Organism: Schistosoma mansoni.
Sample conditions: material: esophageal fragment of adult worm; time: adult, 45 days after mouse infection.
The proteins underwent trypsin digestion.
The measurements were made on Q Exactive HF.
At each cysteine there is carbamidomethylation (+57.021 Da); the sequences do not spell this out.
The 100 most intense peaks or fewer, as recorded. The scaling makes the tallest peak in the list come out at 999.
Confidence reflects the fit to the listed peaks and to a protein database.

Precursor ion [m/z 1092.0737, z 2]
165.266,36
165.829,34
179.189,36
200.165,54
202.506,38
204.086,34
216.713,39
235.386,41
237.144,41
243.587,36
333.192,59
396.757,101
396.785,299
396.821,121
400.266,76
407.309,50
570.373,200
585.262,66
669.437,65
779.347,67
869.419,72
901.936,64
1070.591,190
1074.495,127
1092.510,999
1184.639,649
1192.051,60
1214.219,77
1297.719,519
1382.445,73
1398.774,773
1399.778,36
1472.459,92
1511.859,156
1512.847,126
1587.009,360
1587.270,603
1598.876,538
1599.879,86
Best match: VDQNQSLTLNESGQVAVRPK (prob. 90%)
Chemical formula: C91H155N29O33
Error: -0.6 ppm
Backbone bonds with an ion: 9 of 19
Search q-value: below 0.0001
Order taken from the database: V1-Q5, E11-Q14, A16-V17, R18-K20
Fragment annotation: 400.266 (y3), 570.373 (y5), 669.437 (y6), 1070.591 (y10), 1184.639 (y11), 1297.719 (y12), 1398.774 (y13), 1511.859 (y14), 1598.876 (y15), 585.262 (b5), 1399.778 (y13 13C), 1599.879 (y15 13C)